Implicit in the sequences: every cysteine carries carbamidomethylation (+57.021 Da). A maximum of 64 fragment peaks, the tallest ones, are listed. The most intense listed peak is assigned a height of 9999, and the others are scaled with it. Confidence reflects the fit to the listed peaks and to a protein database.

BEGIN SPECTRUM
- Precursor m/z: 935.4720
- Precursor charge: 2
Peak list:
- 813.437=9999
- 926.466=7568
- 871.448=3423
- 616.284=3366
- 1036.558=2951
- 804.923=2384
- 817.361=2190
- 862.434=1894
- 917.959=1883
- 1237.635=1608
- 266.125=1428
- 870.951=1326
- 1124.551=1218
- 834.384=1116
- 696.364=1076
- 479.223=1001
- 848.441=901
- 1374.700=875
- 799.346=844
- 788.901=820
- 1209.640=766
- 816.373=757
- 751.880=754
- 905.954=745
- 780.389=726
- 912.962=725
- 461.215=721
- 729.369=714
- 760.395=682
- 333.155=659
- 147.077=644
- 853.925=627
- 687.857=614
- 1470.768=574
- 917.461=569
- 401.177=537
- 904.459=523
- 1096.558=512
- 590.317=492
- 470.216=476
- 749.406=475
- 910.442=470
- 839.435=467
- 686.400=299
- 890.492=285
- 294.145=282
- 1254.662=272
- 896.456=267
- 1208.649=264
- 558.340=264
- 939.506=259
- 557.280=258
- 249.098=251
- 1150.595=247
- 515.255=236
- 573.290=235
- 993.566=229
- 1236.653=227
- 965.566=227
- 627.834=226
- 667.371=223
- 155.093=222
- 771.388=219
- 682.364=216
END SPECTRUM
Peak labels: 147.077: y1 | 294.145: y2 | 479.223: y4 | 616.284: y5 | 729.369: y6 | 939.506: y8 | 1036.558: y9 | 1150.595: y10 | 813.437: y13^2+ | 870.951: y14^2+ | 401.177: b3 | 557.280: b4 | 834.384: b6 | 1254.662: b10 | 627.834: b10^2+ | 696.364: b11^2+ | 760.395: b12^2+ | 788.901: b13^2+ | 862.434: b14^2+ | 333.155: y3-18 | 461.215: y4-18 | 804.923: y13-17^2+ | 816.373: b6-18 | 817.361: b6-17 | 1124.551: b9-17 | 1236.653: b10-18 | 1237.635: b10-17 | 1374.700: b11-17 | 687.857: b11-17^2+ | 751.880: b12-17^2+ | 780.389: b13-17^2+ | 853.925: b14-17^2+ | 926.466: parent-18^2+ | 266.125: internal HQ | 470.216: internal HQGF | 558.340: internal PPIIH | 590.317: internal RRYN | 686.400: internal PPIIHQ
Candidate peptides:
#1 EDRRYNPPIIHQGFQ 99%
Mods: none | Calculated monoisotopic mass: 1868.9282 Da | Backbone bonds with an ion: 13 of 14 | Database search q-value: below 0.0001 | Measured neutral mass: 1868.929 Da | Order not fixed by the main ion series: P8-I9

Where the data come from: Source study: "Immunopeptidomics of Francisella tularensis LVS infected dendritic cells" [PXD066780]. The study identifies MHC class II peptides from Francisella tularensis presented by mouse bone marrow-derived dendritic cells infected with the LVS strain or its dsbA deletion mutant, with lipopolysaccharide-stimulated uninfected cells as controls. It also compares the proteomes of in vitro cultured LVS and LVS dsbA mutant bacteria by label-free quantitation. Take into account that no protease digestion was applied to these peptides. Mass spectrometer: Q Exactive.